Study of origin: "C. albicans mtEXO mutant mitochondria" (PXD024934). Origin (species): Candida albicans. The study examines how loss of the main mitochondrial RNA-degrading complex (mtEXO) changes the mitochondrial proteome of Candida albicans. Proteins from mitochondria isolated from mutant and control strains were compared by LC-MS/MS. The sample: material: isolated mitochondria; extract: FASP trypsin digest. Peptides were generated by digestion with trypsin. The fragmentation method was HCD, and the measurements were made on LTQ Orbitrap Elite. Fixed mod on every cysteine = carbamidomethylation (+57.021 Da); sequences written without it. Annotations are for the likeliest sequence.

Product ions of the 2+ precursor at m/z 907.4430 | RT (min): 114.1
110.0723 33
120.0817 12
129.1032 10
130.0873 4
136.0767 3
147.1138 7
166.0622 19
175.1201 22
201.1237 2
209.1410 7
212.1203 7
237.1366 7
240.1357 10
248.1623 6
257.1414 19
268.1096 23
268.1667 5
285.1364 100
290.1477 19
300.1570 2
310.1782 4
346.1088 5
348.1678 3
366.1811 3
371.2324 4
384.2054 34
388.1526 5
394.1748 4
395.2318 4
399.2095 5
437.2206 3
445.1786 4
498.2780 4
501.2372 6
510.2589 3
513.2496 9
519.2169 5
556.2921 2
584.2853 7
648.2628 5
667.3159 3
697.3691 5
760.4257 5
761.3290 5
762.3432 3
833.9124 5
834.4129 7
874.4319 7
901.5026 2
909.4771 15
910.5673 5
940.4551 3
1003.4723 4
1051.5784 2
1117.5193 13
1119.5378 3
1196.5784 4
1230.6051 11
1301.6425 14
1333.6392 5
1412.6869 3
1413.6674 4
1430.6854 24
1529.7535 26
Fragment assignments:
* 175.1201 = y(1) +R
* 290.1477 = y(2) +D
* 519.2169 = y(4) +ND
* 648.2628 = y(5) +E
* 874.4319 = y(7) +LL
* 1003.4723 = y(8) +E
* 1117.5193 = y(9) +N
* 1230.6051 = y(10) +L
* 1301.6425 = y(11) +A
* 1430.6854 = y(12) +E
* 1529.7535 = y(13) +V
* 833.9124 = y(14)^2 +H
* 285.1364 = b(2) +FH
* 384.2054 = b(3) +V
* 513.2496 = b(4) +E
* 584.2853 = b(5) +A
* 697.3691 = b(6) +L
* 940.4551 = b(8) +NE
* 388.1526 = y(3)-NH3
* 1413.6674 = y(12)-NH3
* 257.1414 = a(2)
* 556.2921 = a(5)
* 209.1410 = internal HV-CO
* 237.1366 = internal HV
* 300.1570 = internal VEA
* 348.1678 = internal HVE-H2O
* 366.1811 = internal HVE
* 437.2206 = internal HVEA
* 110.0723 = imm(H)
* 120.0817 = imm(F)
* 834.4129 = y(14)^2 iso1
Putative IDs:
- FHVEALNELLENDDR: 0.99
Formula: C78H120N22O28; Monoisotopic mass: 1812.8642 Da; Error: +4.0 ppm; Matched intensity: 68%; Cleavages seen: 12 of 14; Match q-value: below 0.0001; Species: Candida albicans; Observed mass: 1812.871 Da